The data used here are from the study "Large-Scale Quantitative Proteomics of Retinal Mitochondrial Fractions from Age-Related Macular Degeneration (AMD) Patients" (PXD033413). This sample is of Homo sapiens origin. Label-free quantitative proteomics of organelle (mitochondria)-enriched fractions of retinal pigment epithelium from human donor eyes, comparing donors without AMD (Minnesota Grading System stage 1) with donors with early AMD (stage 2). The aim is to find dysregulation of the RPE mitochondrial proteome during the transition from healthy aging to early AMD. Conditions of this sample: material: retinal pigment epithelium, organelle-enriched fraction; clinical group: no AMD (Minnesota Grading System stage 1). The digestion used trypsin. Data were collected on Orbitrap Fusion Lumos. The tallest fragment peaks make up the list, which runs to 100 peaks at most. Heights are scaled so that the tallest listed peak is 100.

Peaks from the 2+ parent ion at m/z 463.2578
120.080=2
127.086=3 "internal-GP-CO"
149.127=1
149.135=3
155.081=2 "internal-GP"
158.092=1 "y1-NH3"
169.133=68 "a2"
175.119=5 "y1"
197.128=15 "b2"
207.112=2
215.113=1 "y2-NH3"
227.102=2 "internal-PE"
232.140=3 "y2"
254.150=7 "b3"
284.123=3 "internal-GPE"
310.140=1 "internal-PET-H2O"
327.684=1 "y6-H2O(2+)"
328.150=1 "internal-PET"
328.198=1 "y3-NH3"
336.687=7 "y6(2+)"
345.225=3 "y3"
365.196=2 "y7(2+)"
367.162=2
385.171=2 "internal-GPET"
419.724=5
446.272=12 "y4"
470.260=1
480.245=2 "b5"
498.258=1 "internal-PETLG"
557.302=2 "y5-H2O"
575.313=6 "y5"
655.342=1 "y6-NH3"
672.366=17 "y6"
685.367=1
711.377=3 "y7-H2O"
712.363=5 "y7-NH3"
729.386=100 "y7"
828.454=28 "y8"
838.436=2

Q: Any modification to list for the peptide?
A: Negative.

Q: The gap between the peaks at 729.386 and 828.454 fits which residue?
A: The gap comes to 99.068. The residue that fits is valine (V), residue mass 99.068.

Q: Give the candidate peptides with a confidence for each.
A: PVGPETLGR [0.99]

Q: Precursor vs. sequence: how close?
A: The calculated value is m/z 463.2587, and the resulting error is -2.0 ppm.

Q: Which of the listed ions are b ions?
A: b2, b3 and b5.